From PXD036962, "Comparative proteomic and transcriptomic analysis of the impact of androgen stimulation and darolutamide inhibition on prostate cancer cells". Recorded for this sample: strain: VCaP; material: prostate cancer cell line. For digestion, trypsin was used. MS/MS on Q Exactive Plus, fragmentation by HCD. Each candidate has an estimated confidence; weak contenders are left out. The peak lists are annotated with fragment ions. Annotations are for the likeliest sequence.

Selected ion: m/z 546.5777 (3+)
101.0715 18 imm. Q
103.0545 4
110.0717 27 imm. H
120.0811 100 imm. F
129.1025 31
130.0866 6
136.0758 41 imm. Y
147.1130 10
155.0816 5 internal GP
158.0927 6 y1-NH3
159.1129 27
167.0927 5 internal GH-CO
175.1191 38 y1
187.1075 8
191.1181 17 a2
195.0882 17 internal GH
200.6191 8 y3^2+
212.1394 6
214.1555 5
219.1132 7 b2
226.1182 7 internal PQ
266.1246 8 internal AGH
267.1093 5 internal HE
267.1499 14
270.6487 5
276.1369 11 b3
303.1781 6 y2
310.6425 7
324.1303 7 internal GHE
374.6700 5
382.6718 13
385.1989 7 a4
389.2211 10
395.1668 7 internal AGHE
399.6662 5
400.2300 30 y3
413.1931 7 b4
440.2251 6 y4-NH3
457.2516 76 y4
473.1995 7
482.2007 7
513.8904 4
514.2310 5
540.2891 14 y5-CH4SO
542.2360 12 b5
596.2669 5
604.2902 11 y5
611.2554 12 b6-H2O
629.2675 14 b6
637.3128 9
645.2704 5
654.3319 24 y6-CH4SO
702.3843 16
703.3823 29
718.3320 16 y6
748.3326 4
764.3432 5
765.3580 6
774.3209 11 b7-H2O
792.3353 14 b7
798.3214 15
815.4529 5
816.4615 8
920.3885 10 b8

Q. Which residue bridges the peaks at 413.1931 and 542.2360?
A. The residue matching the gap of 129.0429 is glutamate (E), residue mass 129.0426.

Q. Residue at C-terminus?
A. That is arginine (R).

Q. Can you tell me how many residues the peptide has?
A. The peptide has 14 residues.

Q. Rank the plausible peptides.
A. FAGHESYQNM(ox)GPQR
Estimated probability: 99%

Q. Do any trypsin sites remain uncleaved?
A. Zero.